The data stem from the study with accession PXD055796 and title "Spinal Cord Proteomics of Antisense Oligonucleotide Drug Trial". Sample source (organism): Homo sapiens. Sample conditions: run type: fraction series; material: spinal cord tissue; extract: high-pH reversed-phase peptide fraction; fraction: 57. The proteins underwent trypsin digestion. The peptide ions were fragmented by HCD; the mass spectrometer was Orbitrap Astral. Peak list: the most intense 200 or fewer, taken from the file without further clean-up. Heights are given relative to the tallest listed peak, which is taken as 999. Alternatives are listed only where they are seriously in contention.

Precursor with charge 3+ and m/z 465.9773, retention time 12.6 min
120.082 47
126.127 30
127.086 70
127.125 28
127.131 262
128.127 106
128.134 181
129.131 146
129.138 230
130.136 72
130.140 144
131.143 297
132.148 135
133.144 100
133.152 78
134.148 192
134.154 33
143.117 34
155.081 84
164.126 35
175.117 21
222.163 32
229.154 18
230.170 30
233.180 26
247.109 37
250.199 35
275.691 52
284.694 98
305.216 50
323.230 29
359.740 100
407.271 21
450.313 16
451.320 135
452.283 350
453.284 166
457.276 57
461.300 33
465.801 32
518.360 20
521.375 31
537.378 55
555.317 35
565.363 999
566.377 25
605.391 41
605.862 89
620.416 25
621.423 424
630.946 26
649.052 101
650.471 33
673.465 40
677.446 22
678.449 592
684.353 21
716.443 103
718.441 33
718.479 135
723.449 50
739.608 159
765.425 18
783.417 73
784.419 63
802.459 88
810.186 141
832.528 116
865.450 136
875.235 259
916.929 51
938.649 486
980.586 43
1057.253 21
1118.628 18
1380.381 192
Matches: {"[TMTpro]-FIIPGLK[TMTpro]": 0.99}
Mods: a TMTpro tag on the N-terminus and a TMTpro tag on K7 | Chemical formula: C56[13C]14H116N10[15N]4O14 | Explained intensity: 64% | Cleavages seen: 6 of 6 | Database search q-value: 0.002 | Taxon: Homo sapiens | Neutral mass: 1394.910 Da
Identified fragments:
b2: 565.36
b3: 678.45
y3: 621.42
b1: 452.28
reporter: 131.14
reporter: 127.13
reporter: 129.14
reporter: 134.15
reporter: 128.13
b1 13C: 453.28
reporter: 129.13
reporter: 130.14
reporter: 132.15
y1: 451.32
y4: 718.48
b5: 832.53
reporter: 128.13
reporter: 133.14
y4++: 359.74
int(PG): 155.08
reporter: 133.15
reporter: 130.14
int(PG-CO): 127.09
a2: 537.38
intact tag: 305.22
F immonium: 120.08
reporter: 134.15
reporter: 126.13
reporter: 127.13